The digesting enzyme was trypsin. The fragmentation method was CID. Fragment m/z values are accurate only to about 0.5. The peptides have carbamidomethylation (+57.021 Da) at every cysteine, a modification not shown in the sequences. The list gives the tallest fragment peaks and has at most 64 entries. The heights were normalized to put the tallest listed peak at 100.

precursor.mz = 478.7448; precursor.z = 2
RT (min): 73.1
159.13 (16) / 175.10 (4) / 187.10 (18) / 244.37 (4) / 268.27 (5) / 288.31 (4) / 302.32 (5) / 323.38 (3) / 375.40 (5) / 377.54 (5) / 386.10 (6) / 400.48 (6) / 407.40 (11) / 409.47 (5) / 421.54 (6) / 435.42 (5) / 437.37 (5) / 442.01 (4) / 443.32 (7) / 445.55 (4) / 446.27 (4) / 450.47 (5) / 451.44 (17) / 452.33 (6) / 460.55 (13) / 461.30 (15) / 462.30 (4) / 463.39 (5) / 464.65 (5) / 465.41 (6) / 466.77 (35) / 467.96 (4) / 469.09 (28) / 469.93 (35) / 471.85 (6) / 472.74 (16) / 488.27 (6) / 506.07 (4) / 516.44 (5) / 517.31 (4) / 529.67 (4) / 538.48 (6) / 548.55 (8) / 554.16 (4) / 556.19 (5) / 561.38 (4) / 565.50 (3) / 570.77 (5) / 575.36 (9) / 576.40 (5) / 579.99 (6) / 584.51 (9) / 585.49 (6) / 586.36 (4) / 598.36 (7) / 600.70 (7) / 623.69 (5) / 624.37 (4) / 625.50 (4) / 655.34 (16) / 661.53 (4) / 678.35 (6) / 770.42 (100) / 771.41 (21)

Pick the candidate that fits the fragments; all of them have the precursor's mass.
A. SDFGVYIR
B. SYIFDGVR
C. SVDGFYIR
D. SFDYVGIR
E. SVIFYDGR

Option C, SVDGFYIR.

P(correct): 99%
Matched peaks:
- a2, 159.13
- y1, 175.10
- b2, 187.10
- y2, 288.31
- y3, 451.44
- y3 M+1, 452.33
- precursor-H2O^2, 469.93
- b5-H2O, 488.27
- y4, 598.36
- y5, 655.34
- y6, 770.42
- y6 M+1, 771.41